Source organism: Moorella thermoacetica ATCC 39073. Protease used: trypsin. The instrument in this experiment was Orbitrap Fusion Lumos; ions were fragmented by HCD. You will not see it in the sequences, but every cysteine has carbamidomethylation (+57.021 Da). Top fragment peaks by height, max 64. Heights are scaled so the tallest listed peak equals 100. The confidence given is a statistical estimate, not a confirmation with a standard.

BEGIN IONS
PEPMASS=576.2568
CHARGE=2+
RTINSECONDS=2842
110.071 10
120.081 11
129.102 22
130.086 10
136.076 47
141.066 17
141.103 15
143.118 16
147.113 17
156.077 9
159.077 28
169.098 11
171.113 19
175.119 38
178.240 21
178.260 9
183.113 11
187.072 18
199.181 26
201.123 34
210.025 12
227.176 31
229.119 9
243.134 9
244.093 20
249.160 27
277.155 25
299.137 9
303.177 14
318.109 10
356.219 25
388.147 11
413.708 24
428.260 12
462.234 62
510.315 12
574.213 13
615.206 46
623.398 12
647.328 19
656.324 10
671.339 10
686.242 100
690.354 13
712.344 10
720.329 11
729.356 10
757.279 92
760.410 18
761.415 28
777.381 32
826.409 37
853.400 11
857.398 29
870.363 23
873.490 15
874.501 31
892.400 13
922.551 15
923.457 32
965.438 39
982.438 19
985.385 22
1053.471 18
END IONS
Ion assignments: 147.11 (y1 +K) | 690.35 (y5) | 777.38 (y6 +S) | 965.44 (y8 +GM) | 187.07 (b2 +GE) | 244.09 (b3 +G) | 129.10 (y1-H2O) | 130.09 (y1-NH3) | 159.08 (a2)
Top candidate: GEGMSWEEVK
Est. probability: 0.90
Mods: none | Formula: C49H74N12O18S | Precursor mass error: +2.2 ppm | Share of listed intensity explained: 14% | Protein: Addiction module component (MOOR_14560, A0A1J5NQS1) | Species: Neomoorella thermoacetica | Stretches of unproven order: G1-E2, W6-V9